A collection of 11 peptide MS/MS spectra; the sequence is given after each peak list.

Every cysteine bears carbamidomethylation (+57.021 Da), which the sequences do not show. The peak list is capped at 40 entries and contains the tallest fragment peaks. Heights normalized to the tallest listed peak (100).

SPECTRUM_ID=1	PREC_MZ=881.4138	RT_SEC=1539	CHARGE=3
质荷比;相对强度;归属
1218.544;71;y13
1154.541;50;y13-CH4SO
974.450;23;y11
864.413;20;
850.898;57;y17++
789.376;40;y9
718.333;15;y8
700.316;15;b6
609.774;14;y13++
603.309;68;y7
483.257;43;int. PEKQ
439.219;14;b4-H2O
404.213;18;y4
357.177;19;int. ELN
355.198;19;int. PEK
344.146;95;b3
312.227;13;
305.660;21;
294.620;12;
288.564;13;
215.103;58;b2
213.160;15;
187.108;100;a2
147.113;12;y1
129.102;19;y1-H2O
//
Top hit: DVELNELEPEKQPM(ox)NAADGAAAGEK
Probability correct: 0.90
Could also be: none
Modified residues: oxidation on M14
Molecular formula: C109H176N30O44S

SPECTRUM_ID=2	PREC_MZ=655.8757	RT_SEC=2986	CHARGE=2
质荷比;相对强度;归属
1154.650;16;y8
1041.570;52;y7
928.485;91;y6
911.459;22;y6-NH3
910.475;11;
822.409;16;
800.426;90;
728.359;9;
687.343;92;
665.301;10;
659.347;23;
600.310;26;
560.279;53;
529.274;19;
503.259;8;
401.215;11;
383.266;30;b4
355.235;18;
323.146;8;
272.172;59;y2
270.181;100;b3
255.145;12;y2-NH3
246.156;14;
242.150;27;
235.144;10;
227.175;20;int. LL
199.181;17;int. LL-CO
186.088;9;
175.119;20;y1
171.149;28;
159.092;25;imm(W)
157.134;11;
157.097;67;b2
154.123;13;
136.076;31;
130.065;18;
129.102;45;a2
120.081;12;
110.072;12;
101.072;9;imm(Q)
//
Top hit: GVLLRWWQPR
Probability correct: 0.85
Could also be: GVLLWRWQPR (confidence 0.10)
These differ by one swap of neighbours.
Modified residues: none
Molecular formula: C63H95N19O12

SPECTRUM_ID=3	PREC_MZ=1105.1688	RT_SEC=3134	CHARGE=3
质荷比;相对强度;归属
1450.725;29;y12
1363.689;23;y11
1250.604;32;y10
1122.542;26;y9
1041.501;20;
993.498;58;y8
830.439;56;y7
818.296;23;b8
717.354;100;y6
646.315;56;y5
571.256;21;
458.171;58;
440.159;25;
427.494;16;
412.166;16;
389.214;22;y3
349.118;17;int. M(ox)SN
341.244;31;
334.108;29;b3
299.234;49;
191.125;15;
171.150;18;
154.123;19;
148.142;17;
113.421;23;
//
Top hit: GEM(ox)SNPGEVCSALNLCQSLQEYLAEQNQK
Probability correct: 0.90
Could also be: none
Modified residues: oxidation on M3
Molecular formula: C135H217N39O52S3

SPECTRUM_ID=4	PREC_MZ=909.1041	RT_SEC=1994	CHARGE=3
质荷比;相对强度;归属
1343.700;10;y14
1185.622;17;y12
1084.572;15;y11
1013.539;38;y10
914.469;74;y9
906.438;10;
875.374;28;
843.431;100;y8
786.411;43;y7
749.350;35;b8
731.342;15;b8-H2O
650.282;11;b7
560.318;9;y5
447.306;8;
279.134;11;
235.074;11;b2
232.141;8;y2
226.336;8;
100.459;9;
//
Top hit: SM(ox)ATSGVVPGGGFM(ox)ASATAVAGPEVQTGR
Probability correct: 0.90
Could also be: none
Modified residues: oxidation on M2 and oxidation on M14
Molecular formula: C113H185N33O41S2

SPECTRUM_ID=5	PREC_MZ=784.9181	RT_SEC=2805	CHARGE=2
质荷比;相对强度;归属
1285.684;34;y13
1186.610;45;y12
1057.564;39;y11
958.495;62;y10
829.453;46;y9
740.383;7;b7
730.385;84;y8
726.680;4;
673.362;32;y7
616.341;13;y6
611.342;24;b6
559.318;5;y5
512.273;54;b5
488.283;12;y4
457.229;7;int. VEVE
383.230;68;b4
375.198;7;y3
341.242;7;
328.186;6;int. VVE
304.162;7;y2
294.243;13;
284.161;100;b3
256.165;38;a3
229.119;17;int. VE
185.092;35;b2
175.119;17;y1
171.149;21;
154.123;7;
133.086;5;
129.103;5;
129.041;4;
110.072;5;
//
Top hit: (ac)-AAVVEVEVGGGALAER
Probability correct: 0.99
Could also be: none
Modified residues: acetylation on the N-terminus
Molecular formula: C67H113N19O24

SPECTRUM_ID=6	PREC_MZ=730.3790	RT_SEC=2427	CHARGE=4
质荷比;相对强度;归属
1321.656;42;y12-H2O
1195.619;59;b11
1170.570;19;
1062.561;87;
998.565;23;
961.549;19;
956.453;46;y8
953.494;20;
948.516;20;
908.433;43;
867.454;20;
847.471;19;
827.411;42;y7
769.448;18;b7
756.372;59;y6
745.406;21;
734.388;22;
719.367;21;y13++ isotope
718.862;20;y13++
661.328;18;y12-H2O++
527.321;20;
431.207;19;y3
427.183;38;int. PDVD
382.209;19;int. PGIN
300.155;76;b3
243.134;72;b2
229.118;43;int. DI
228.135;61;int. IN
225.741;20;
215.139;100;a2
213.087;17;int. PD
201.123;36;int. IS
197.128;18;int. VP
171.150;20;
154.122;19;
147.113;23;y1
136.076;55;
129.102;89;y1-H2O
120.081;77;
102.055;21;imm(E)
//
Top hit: LEGEIKVPDVDISSPGINVEAPDIHM(ox)K
Probability correct: 0.90
Could also be: none
Modified residues: oxidation on M26
Molecular formula: C127H208N32O44S

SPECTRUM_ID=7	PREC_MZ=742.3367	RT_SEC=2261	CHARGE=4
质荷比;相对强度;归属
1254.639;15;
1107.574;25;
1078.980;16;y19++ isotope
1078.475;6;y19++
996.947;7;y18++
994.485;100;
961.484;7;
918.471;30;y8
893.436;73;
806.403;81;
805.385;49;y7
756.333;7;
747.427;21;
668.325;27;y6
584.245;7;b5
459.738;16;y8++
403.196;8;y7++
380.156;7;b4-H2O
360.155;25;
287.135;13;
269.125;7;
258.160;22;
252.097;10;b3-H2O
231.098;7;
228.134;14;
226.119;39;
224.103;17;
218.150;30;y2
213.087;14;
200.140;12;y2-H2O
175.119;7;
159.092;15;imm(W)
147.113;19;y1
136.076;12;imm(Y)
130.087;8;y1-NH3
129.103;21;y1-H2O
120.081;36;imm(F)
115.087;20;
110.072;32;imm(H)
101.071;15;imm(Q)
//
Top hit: DGPQWVQYGGHCYASDQVLHSFSEAK
Probability correct: 0.90
Could also be: none
Modified residues: only the fixed ones
Molecular formula: C131H184N36O42S

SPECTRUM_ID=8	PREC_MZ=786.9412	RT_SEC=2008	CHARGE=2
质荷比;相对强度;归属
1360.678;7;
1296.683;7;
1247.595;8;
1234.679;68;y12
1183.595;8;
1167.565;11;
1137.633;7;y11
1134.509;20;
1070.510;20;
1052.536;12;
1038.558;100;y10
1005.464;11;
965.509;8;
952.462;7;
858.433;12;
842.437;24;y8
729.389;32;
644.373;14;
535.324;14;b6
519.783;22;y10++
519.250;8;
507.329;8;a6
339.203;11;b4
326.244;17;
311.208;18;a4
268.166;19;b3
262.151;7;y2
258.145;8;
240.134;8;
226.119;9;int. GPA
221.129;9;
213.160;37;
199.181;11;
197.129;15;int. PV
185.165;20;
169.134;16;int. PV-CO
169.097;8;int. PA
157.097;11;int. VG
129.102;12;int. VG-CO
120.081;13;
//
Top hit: LGPAPVPVGPLSPESR
Probability correct: 0.90
Could also be: none
Modified residues: none
Molecular formula: C71H117N19O21

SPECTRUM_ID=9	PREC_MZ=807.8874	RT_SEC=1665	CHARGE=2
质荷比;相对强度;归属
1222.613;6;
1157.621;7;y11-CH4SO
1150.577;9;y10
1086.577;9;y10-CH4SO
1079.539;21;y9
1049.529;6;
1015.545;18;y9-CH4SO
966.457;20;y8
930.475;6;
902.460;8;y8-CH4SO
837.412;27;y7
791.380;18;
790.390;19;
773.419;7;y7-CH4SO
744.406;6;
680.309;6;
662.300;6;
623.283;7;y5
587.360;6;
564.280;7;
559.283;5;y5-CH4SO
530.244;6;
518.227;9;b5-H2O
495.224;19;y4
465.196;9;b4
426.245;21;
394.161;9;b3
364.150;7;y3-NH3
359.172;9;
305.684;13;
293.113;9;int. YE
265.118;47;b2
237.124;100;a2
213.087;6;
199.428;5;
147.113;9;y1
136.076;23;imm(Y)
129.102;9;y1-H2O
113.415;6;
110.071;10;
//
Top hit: TYEAALETIQNM(ox)SK
Probability correct: 0.99
Could also be: none
Modified residues: oxidation on M12
Molecular formula: C68H111N17O26S

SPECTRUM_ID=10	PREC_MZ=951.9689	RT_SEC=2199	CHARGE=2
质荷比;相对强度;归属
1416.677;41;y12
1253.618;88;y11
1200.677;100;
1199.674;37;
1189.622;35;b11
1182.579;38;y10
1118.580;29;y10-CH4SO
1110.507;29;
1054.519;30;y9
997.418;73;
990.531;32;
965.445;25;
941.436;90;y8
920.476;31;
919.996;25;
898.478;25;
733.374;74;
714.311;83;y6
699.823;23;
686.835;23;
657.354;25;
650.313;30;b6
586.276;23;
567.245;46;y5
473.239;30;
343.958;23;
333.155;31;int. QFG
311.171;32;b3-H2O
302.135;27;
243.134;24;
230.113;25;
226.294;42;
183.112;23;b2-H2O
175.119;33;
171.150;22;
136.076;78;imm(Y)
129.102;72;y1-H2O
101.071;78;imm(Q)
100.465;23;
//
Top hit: VTQSAYAQIVQFGM(ox)SEK
Probability correct: 0.90
Could also be: none
Modified residues: oxidation on M14
Molecular formula: C83H131N21O28S

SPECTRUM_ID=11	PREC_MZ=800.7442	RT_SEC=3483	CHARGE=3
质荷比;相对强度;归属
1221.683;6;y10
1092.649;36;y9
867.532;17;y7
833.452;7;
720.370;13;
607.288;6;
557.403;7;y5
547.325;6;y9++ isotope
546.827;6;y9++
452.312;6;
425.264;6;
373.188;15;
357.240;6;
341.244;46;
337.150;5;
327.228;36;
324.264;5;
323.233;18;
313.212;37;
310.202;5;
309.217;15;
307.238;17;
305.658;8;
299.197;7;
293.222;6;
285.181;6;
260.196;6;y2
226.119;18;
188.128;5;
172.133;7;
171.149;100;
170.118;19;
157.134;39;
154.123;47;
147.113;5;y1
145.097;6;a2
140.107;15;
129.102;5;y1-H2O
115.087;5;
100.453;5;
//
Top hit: TADGEFM(ox)AVGAIEPQFYALLLK
Probability correct: 0.90
Could also be: none
Modified residues: oxidation on M7
Molecular formula: C111H170N24O33S

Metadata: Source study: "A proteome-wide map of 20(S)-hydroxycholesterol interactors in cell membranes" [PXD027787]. Species of origin: Mus musculus. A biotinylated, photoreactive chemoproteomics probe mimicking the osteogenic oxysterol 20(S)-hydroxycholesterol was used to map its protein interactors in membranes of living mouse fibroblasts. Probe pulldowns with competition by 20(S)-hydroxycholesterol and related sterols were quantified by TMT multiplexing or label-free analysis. Conditions of this sample: strain: NIH3T3; material: cell lysate; extract: biotinylated 20(S)-hydroxycholesterol probe pulldown. Protease for the digest: trypsin. Fragmentation method: HCD.